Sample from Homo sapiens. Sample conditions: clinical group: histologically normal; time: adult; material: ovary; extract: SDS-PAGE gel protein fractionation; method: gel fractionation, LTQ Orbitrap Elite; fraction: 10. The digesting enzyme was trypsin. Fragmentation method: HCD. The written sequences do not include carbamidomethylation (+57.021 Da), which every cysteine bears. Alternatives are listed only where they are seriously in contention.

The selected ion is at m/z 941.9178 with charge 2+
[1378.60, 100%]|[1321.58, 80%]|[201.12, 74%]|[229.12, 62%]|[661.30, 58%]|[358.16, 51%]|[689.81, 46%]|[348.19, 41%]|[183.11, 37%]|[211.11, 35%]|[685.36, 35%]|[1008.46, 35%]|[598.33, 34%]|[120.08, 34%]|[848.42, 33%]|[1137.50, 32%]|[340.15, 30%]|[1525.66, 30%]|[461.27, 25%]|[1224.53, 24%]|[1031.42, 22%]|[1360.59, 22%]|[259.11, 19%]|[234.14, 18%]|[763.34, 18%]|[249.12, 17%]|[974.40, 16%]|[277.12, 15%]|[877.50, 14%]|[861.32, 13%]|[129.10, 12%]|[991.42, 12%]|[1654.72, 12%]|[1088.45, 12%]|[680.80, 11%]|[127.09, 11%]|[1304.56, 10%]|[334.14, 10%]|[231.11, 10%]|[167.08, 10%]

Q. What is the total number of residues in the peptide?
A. Residues: 16.

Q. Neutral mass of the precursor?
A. The expression (m/z − 1.00728) × 2 evaluates to 1881.821 Da.

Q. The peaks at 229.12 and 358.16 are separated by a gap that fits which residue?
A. With a residue mass of 129.04, glutamate (E) matches the gap of 129.04.

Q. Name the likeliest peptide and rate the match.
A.
* EVEFGPSECYSHLNSK (99%)

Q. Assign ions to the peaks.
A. 120.08 immonium F | 129.10 y1-H2O+ | 201.12 a2+ | 211.11 b2-H2O+ | 229.12 b2+ | 234.14 y2+ | 249.12 internal EF-CO | 259.11 internal EF-H2O | 277.12 internal EF | 334.14 internal EFG | 340.15 b3-H2O+ | 348.19 y3+ | 358.16 b3+ | 461.27 y4+ | 598.33 y5+ | 661.30 y11++ | 680.80 y12-H2O++ | 685.36 y6+ | 689.81 y12++ | 763.34 y13++ | 848.42 y7+ | 991.42 y8-NH3+ | 1008.46 y8+ | 1137.50 y9+ | 1224.53 y10+ | 1304.56 y11-NH3+ | 1321.58 y11+ | 1360.59 y12-H2O+ | 1378.60 y12+ | 1525.66 y13+ | 1654.72 y14+

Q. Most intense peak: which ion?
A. m/z: 1378.60 | Ion: y12+ | Description: the last 12 residues (GPSECYSHLNSK), charge 1+